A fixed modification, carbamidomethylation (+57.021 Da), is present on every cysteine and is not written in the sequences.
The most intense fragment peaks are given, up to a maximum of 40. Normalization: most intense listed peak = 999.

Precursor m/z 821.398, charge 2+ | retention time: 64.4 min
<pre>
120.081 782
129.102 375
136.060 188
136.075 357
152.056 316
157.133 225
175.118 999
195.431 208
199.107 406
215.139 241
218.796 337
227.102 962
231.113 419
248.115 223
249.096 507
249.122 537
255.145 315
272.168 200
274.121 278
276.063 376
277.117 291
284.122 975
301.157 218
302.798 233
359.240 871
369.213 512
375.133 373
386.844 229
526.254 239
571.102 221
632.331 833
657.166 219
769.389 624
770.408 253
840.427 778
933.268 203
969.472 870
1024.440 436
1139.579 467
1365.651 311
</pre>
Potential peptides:
1. EFPEGIEAHGTDALR, 99%
Formula: C71H108N20O25 | Share of listed intensity explained: 56% | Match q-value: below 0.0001 | Organism: Proteus mirabilis | Residues whose order the peaks leave open: E1-F2, P3-E4, G5-I6, G10-D12, A13-L14
Fragment matches: 120.08 -> immonium F; 175.12 -> y1; 199.11 -> int PE-CO; 227.10 -> int PE; 249.12 -> a2; 277.12 -> b2; 284.12 -> int PEG; 359.24 -> y3; 632.33 -> y6; 769.39 -> y7; 840.43 -> y8; 969.47 -> y9; 1139.58 -> y11; 1365.65 -> y13

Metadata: Species listed for the study: Candida albicans and Proteus mirabilis HI4320. Recorded for this sample: strain: HI4320; medium: KBM cell culture medium; treatment: none (unconditioned medium); time: 5 h. Proteolysis was carried out with trypsin. Mass spectrometer used: Q Exactive HF.